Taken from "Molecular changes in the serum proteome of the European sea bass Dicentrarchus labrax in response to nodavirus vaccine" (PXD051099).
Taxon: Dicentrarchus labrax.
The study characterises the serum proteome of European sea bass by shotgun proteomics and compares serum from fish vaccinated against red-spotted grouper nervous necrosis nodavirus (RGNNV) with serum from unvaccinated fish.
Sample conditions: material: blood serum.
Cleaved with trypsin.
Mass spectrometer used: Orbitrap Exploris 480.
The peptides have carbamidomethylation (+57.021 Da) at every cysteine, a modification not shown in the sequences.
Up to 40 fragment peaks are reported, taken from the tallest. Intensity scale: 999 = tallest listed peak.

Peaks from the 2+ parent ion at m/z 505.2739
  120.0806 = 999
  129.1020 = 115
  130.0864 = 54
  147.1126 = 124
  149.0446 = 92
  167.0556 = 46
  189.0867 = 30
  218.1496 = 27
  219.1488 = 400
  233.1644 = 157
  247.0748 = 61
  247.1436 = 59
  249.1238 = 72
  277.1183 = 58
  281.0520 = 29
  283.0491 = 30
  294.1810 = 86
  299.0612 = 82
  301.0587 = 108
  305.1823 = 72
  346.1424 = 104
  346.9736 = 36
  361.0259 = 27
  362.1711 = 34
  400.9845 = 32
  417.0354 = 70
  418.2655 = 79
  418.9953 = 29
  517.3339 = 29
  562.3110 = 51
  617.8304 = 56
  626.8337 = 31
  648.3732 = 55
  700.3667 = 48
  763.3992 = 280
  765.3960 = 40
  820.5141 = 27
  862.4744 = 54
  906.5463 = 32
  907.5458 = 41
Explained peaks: 120.08 imm. F, 129.10 y1-H2O, 130.09 y1-NH3, 147.11 y1, 218.15 y2, 219.15 a2, 247.07 int. DM, 247.14 b2, 305.18 y3, 346.14 int. VDM, 362.17 b3, 418.27 y4, 517.33 y5, 648.37 y6, 763.40 y7, 862.47 y8
Ranked matches: {"FVDMVLSAK": "99%"}
Matched intensity: 66%; Bond coverage: 8 of 8; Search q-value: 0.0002; Protein match: Vitellogenin domain-containing protein (pum2, A0A8C4GTF6); Measured neutral mass: 1008.533 Da